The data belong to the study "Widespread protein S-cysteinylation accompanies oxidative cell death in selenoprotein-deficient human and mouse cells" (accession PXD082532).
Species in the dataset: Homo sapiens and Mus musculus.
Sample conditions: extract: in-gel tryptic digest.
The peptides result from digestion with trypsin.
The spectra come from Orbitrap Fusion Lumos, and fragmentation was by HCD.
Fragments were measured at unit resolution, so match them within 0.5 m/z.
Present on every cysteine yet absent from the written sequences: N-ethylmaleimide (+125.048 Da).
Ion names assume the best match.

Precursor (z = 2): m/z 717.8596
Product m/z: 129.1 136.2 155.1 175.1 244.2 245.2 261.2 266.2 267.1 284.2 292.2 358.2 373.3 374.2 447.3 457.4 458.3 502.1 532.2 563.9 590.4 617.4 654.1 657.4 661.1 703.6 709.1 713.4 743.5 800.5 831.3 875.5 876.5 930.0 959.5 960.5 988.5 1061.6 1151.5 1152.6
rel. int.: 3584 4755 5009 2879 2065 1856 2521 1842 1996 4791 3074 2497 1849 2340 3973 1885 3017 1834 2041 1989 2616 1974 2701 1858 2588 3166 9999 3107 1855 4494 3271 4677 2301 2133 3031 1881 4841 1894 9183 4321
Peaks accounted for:
709.1	precursor-H2O++
1151.5	y9+
988.5	y8+
284.2	b2+
136.2	Imm-Y
875.5	y7+
1152.6	y9+ 13C
447.3	b3+
129.1	y1-H2O+
261.2	y2+
374.2	y3+
876.5	y7+ 13C
244.2	y2-NH3+
267.1	b2-NH3+
1061.6	b8+
657.4	b5-H2O+
266.2	b2-H2O+
Best hit: (+26)-EKYIDQEELNK, probability 80%
Observed mass: 1433.705 Da